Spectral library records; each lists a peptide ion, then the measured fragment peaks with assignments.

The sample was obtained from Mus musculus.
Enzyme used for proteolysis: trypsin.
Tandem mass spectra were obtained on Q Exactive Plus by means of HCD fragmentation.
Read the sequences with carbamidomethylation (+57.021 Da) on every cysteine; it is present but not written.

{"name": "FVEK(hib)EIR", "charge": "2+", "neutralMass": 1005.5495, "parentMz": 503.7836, "ms2": [[110.07, 1], [120.08, 96, "Imm-F"], [129.10, 2], [136.08, 2], [143.12, 1], [152.11, 4], [158.09, 3, "y1-NH3"], [170.12, 8], [171.11, 1], [175.12, 16, "y1"], [187.14, 3], [201.12, 5, "int VE-CO"], [215.14, 1], [219.15, 65, "a2"], [229.12, 2, "int VE"], [247.14, 10, "b2"], [271.18, 3, "y2-NH3"], [288.20, 18, "y2"], [308.16, 3], [315.17, 2], [316.19, 2, "y4 2+"], [326.17, 6, "int EK(hib)-H2O"], [328.69, 1], [344.18, 4, "int EK(hib)"], [362.70, 1], [376.19, 1, "b3"], [382.21, 2], [399.23, 1, "y3-H2O"], [412.24, 2], [417.25, 10, "y3"], [424.14, 1], [437.20, 2], [443.25, 1, "int VEK(hib)"], [455.21, 4, "int EK(hib)E-H2O"], [473.23, 3, "int EK(hib)E"], [613.37, 2, "y4-H2O"], [614.36, 2], [631.38, 25, "y4"], [656.37, 1], [725.40, 1], [742.41, 20, "y5-H2O"], [760.42, 100, "y5"], [823.47, 1], [841.48, 1, "y6-H2O"], [859.49, 25, "y6"], [869.47, 1]]}
Confidence in the match: 0.90

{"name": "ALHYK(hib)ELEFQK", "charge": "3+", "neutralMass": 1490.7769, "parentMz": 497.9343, "ms2": [[101.07, 12, "Imm-Q"], [102.06, 38, "Imm-E"], [110.07, 70, "Imm-H"], [120.08, 80, "Imm-F"], [129.07, 5], [129.10, 51, "y1-H2O"], [130.05, 7], [130.09, 21, "y1-NH3"], [136.08, 29, "Imm-Y"], [138.07, 5], [147.11, 37, "y1"], [152.11, 86], [157.13, 29, "a2"], [165.10, 16], [166.06, 7], [170.12, 51], [173.48, 10], [175.12, 7], [185.13, 6, "b2"], [187.14, 10], [191.12, 10], [197.13, 11], [201.12, 5], [213.12, 5], [215.14, 18, "int EL-CO"], [223.16, 5, "int LH-CO"], [231.11, 23], [234.12, 4, "b4-H2O 2+"], [235.12, 4], [237.12, 11], [239.15, 7], [240.13, 19], [243.13, 20, "int EL"], [249.12, 12], [251.15, 16, "int LH"], [257.16, 28, "y2-H2O"], [258.15, 58, "y2-NH3"], [259.11, 18], [267.12, 4], [273.13, 13, "int HY-CO"], [275.17, 25, "y2"], [276.13, 35, "int FQ"], [301.13, 19, "int HY"], [304.18, 19, "b3-H2O"], [307.18, 4], [318.16, 21], [322.14, 5], [322.19, 100, "b3"], [327.19, 8], [336.20, 7], [341.19, 7, "b5-H2O 2+"], [344.18, 4, "int K(hib)E"], [350.19, 6, "b5 2+"], [354.17, 5, "int ELE-H2O"], [360.19, 4], [372.18, 4, "int ELE"], [378.20, 5, "int YK(hib)"], [387.20, 12], [391.71, 6], [396.71, 4], [397.21, 4, "y6 2+"], [400.72, 4], [406.21, 4], [414.21, 5, "int LHY"], [422.24, 49, "y3"], [439.25, 9], [451.23, 4], [457.26, 18], [479.24, 4], [485.25, 34, "b4"], [500.26, 4], [502.28, 45], [507.25, 5, "int YK(hib)E"], [515.27, 9, "int HYK(hib)"], [516.25, 10], [533.27, 25, "y4-H2O"], [551.28, 43, "y4"], [568.29, 6], [586.30, 7], [613.33, 7], [626.29, 5], [628.35, 5, "int LHYK(hib)"], [638.31, 4], [644.31, 8], [656.34, 5], [664.37, 28, "y5"], [671.39, 9, "a5"], [681.38, 13, "b5-H2O"], [699.39, 30, "b5"], [713.36, 4], [757.40, 4], [775.41, 7], [776.40, 6], [779.43, 7], [793.41, 11, "y6"], [800.43, 9, "a6"], [810.42, 7, "b6-H2O"], [828.43, 41, "b6"], [1153.57, 4, "y8-NH3"], [1386.25, 4]]}
Confidence in the match: 0.90